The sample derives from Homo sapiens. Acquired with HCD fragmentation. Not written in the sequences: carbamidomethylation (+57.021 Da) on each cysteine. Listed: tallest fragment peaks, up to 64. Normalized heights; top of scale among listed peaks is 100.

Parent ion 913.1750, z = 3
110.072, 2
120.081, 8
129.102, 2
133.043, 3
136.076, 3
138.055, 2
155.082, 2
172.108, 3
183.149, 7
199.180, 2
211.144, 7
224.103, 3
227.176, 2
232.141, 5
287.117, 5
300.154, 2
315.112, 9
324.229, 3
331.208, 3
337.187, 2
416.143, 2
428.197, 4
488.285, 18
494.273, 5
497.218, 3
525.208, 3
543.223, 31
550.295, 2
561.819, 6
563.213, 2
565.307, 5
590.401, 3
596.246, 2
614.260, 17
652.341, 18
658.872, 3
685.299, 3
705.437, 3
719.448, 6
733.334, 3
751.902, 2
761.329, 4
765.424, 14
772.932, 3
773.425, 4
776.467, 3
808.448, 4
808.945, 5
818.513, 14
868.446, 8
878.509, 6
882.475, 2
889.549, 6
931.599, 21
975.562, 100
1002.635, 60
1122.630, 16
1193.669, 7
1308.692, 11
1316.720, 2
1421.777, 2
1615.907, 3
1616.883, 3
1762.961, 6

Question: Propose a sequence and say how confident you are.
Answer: LLLIHEVLAPGCLDAFPLLSAYVGR
How sure: 99%

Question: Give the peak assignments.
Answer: 110.072 immonium H | 120.081 immonium F | 133.043 immonium C(cam) | 136.076 immonium Y | 155.082 int. PG | 183.149 int. PL-CO | 199.180 a2 | 211.144 int. PL | 227.176 b2 | 232.141 y2 | 300.154 int. LDA | 315.112 int. PGC | 324.229 int. PLL | 331.208 y3 | 428.197 int. PGCL | 488.285 y9++ | 494.273 y4 | 543.223 int. PGCLD | 561.819 y10++ | 565.307 y5 | 590.401 b5 | 614.260 int. PGCLDA | 652.341 y6 | 658.872 b12++ | 719.448 b6 | 765.424 y7 | 772.932 b14++ | 808.448 b15++ | 808.945 b15++ M+1 | 818.513 b7 | 868.446 y16++ | 878.509 y8 | 931.599 b8 | 975.562 y9 | 1002.635 b9 | 1122.630 y10 | 1193.669 y11 | 1308.692 y12 | 1421.777 y13 | 1762.961 b16

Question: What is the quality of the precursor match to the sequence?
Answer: Error in ppm: -0.2 (calculated m/z 913.1752).